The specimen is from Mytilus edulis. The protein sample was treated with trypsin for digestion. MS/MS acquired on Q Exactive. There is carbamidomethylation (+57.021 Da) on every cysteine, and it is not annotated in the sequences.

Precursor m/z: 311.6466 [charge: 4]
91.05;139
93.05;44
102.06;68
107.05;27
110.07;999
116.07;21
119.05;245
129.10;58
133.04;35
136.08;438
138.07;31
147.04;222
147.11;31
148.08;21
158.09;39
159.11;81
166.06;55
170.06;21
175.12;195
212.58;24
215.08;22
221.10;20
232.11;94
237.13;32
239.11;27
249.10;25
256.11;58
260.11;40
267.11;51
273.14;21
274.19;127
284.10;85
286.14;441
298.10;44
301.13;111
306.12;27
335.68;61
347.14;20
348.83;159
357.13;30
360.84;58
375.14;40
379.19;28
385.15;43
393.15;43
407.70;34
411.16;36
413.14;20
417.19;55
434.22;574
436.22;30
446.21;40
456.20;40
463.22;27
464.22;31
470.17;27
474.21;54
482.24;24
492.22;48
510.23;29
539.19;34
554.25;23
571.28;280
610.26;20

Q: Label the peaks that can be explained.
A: Imm-H 110.07; y3+ 434.22; y4++ 286.14; Imm-Y 136.08; y4+ 571.28; y1+ 175.12; y2+ 274.19; b2+ 301.13; internal CV-CO 232.11; Imm-E 102.06; y5++ 335.68; y9+++ 360.84; y3-NH3+ 417.19; internal HE 267.11; internal HC 298.10; internal CV 260.11; y1-NH3+ 158.09; internal HEGS 411.16; Imm-C(cam) 133.04; y7++ 407.70; internal VH 237.13; y6++ 379.19; internal HE-CO 239.11; y8-H2O++ 463.22; internal HE-H2O 249.10; y4-NH3+ 554.25; a2+ 273.14

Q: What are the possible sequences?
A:
* YHEGSVHCVR | firm